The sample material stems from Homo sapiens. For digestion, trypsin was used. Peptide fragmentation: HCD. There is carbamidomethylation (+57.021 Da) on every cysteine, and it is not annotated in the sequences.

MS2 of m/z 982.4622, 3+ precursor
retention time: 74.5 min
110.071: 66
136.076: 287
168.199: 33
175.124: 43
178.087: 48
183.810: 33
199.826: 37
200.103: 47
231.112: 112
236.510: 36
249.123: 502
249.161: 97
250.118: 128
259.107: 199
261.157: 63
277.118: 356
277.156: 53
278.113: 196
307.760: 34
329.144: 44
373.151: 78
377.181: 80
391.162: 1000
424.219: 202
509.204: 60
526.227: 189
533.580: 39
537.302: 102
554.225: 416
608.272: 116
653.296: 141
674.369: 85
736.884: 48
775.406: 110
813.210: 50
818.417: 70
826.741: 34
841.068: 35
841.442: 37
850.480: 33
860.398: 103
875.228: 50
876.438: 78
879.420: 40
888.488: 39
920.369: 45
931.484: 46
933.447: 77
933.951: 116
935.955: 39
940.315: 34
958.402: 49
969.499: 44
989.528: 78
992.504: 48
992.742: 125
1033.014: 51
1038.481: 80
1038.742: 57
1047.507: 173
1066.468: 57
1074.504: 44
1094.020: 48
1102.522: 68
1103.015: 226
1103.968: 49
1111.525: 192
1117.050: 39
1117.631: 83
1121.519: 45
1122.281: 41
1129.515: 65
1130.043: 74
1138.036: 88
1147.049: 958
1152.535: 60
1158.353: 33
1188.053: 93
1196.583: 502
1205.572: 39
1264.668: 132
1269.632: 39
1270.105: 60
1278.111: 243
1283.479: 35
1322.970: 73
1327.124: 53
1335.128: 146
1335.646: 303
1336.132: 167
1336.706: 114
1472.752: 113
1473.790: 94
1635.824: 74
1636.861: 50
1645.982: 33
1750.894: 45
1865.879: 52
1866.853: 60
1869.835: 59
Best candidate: [+42.0106]-AYNYVAQEVDDYHAFQTLTHIYNK - 99%
Modifications: acetylation on the N-terminus | Elemental formula: C135H189N33O42 | Explained intensity: 70% | Bonds covered: 17 of 23 | From protein: UDP-glucose:glycoprotein glucosyltransferase 1 (UGGT1, Q9NYU2) | Protein's organism: Homo sapiens | Neutral mass: 2944.365 Da
What each peak is: [(261.16, "y2"), (424.22, "y3"), (537.30, "y4"), (674.37, "y5"), (775.41, "y6"), (888.49, "y7"), (989.53, "y8"), (1264.67, "y10"), (1472.75, "y12"), (736.88, "y12^2"), (1635.82, "y13"), (818.42, "y13^2"), (1865.88, "y15"), (933.45, "y15^2"), (1047.51, "y17^2"), (1111.53, "y18^2"), (1147.05, "y19^2"), (1196.58, "y20^2"), (1278.11, "y21^2"), (1335.13, "y22^2"), (277.12, "b2"), (391.16, "b3"), (554.23, "b4"), (653.30, "b5"), (1038.48, "y17-H2O^2"), (1102.52, "y18-H2O^2"), (1103.02, "y18-NH3^2"), (1138.04, "y19-H2O^2"), (1188.05, "y20-NH3^2"), (259.11, "b2-H2O"), (373.15, "b3-H2O"), (249.12, "a2"), (526.23, "a4"), (200.10, "AQ internal"), (249.16, "IY-CO internal"), (250.12, "YN-CO internal"), (277.16, "IY internal"), (278.11, "YN internal"), (329.14, "AQE internal"), (377.18, "NYV internal"), (110.07, "Imm-H"), (136.08, "Imm-Y"), (933.95, "y15^2 isotope")]